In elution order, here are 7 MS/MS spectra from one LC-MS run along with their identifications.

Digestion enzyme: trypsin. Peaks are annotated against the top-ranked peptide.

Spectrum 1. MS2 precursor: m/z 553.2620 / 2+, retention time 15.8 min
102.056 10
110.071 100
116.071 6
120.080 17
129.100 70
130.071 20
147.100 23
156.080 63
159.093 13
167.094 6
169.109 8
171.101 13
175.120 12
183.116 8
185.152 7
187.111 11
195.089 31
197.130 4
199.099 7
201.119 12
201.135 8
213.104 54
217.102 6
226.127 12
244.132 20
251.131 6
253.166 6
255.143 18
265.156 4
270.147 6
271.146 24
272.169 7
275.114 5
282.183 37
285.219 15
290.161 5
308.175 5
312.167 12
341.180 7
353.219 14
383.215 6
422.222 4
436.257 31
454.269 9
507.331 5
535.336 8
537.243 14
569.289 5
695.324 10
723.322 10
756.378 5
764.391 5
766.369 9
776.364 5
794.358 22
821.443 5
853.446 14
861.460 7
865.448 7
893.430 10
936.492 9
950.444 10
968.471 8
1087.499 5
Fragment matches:
- 312.167: y3
- 569.289: y5
- 968.471: y9
- 195.089: b2
- 308.175: b3
- 422.222: b4
- 537.243: b5
- 723.322: b6
- 794.358: b7
- 893.430: b8
- 950.444: b9
- 290.161: b3-H2O
- 167.094: a2
- 695.324: a6
- 766.369: a7
- 110.071: imm. H
- 159.093: imm. W
Top candidate: HGLNDWAVGH
Conf.: 0.99
Monoisotopic mass: 1104.5101 Da

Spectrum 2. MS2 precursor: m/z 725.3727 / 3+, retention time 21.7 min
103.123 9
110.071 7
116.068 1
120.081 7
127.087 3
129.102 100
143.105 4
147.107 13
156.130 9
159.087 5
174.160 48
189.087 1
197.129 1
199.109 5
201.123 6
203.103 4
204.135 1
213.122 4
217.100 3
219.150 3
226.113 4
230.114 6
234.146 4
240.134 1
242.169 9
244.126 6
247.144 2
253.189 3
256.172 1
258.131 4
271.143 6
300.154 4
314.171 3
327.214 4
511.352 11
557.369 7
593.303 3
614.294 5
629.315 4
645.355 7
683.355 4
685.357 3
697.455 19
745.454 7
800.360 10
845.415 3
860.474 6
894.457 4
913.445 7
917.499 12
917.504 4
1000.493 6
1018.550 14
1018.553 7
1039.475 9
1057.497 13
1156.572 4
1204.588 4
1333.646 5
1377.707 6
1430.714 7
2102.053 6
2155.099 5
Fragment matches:
- 234.146: y2
- 745.454: y7
- 860.474: y8
- 917.504: y9
- 1018.553: y10
- 247.144: b2
- 614.294: b5
- 800.360: b7
- 913.445: b8
- 1000.493: b9
- 1057.497: b10
- 1156.572: b11
- 629.315: b12 2+
- 129.102: y1-H2O
- 1039.475: b10-H2O
- 219.150: a2
- 300.154: internal-ADL
- 110.071: imm. H
- 120.081: imm. F
Top candidate: VFTHEADLSGVTGDNKLGVSK
Conf.: 0.99
Monoisotopic mass: 2173.1015 Da

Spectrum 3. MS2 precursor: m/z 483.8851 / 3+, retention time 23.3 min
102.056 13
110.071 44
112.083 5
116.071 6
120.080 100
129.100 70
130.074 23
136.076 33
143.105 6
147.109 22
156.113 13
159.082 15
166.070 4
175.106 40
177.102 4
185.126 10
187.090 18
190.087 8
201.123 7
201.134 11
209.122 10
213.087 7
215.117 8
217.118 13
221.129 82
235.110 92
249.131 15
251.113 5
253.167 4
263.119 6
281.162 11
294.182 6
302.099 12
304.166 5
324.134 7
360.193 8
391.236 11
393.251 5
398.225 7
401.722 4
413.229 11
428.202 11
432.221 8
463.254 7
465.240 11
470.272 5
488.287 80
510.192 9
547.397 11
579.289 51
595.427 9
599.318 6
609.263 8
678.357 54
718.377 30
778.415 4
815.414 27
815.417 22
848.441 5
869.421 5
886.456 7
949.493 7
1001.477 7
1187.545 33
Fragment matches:
- 432.221: y3
- 579.289: y4
- 678.357: y5
- 815.417: y6
- 886.456: y7
- 1001.477: y8
- 1187.545: y10
- 869.421: y7-NH3
- 235.110: a2
- 302.099: internal-GED
- 102.056: imm. E
- 110.071: imm. H
- 120.080: imm. F
Top candidate: DFGEDAHVFQER
Conf.: 0.99
Monoisotopic mass: 1448.6321 Da

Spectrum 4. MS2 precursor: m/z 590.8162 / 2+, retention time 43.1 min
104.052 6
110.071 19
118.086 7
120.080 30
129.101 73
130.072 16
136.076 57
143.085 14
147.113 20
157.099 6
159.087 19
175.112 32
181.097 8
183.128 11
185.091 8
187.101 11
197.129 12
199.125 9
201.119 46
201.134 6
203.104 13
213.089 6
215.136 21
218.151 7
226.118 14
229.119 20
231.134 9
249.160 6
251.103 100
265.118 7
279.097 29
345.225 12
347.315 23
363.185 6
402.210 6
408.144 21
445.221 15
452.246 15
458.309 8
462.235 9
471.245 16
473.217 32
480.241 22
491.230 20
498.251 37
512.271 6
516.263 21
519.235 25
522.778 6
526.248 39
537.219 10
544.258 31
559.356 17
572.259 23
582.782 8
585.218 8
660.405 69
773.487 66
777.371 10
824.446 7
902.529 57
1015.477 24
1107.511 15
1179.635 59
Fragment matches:
- 345.225: y3
- 458.309: y4
- 559.356: y5
- 660.405: y6
- 773.487: y7
- 902.529: y8
- 279.097: b2
- 408.144: b3
- 251.103: a2
- 136.076: imm. Y
Top candidate: DYELTTIGLR
Conf.: 0.99
Monoisotopic mass: 1179.6136 Da

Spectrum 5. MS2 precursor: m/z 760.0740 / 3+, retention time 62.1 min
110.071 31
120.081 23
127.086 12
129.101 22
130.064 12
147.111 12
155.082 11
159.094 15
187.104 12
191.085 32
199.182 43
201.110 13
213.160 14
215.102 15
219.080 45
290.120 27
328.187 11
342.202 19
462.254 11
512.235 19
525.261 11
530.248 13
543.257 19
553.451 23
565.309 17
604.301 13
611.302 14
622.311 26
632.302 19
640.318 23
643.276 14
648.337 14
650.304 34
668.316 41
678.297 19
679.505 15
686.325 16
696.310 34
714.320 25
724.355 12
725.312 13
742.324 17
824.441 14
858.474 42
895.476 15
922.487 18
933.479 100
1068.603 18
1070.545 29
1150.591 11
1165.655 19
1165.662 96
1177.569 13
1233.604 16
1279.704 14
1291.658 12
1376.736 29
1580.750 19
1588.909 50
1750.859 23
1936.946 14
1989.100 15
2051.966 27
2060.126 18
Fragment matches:
- 147.111: y1
- 462.254: y4
- 648.337: y5
- 858.474: y7
- 1068.603: y9
- 1165.662: y10
- 1279.704: y11
- 1989.100: y17
- 2060.126: y18
- 219.080: b2
- 290.120: b3
- 129.101: y1-H2O
- 155.082: b2-CH4SO
- 191.085: a2
- 110.071: imm. H
- 120.081: imm. F
- 159.094: imm. W
Top candidate: M(ox)AAFLALQHNPPLPIWSLDK
Conf.: 0.90
Monoisotopic mass: 2277.1980 Da

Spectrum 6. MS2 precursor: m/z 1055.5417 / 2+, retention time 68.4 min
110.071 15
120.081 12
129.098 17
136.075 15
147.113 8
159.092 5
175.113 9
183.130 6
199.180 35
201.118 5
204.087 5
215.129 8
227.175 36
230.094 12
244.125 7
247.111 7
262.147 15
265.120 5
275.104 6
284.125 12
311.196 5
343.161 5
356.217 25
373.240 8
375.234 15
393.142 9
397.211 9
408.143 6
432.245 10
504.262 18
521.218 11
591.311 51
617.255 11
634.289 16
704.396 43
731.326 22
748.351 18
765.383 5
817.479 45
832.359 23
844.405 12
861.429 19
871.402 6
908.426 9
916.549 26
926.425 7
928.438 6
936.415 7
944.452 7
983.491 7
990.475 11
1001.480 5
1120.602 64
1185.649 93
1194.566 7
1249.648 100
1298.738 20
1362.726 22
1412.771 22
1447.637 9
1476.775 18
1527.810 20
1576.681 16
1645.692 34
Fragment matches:
- 262.147: y2
- 375.234: y3
- 591.311: y5
- 704.396: y6
- 817.479: y7
- 916.549: y8
- 1120.602: y10
- 1249.648: y11
- 1362.726: y12
- 1476.775: y13
- 227.175: b2
- 356.217: b3
- 748.351: b6
- 861.429: b7
- 990.475: b8
- 1185.649: y11-CH4SO
- 1298.738: y12-CH4SO
- 1412.771: y13-CH4SO
- 1527.810: y14-CH4SO
- 731.326: b6-NH3
- 844.405: b7-NH3
- 199.180: a2
- 247.111: internal-M(ox)V
- 343.161: internal-DNI
- 393.142: internal-YDN
- 408.143: internal-EYD
- 136.075: imm. Y
Top candidate: LLEYDNIEGM(ox)VLLSELSR
Conf.: 0.99
Monoisotopic mass: 2109.0664 Da

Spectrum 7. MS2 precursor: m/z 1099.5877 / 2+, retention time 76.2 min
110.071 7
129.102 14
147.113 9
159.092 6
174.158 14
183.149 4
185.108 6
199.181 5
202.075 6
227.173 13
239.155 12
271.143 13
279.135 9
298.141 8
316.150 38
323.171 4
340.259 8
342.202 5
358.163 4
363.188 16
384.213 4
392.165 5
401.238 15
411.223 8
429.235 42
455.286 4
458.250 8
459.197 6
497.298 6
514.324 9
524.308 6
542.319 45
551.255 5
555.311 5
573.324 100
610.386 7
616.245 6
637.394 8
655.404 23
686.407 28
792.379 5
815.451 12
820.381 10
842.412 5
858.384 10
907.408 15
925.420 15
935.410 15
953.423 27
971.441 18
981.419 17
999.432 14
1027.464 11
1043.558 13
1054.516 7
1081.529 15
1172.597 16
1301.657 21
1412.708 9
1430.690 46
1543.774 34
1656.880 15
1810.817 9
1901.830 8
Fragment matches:
- 147.113: y1
- 363.188: y3
- 573.324: y5
- 686.407: y6
- 815.451: y7
- 1043.558: y9
- 1172.597: y10
- 1301.657: y11
- 1430.690: y12
- 1543.774: y13
- 316.150: b3
- 429.235: b4
- 542.319: b5
- 655.404: b6
- 129.102: y1-H2O
- 555.311: y5-H2O
- 298.141: b3-H2O
- 411.223: b4-H2O
- 524.308: b5-H2O
- 637.394: b6-H2O
- 401.238: a4
- 514.324: a5
- 199.181: internal-IL-CO
- 227.173: internal-IL
- 340.259: internal-ILL
- 342.202: internal-DIL
- 358.163: internal-EDL
- 455.286: internal-DILL
Top candidate: ISDILLLEEEDLELPLSEK
Conf.: 0.99
Monoisotopic mass: 2197.1617 Da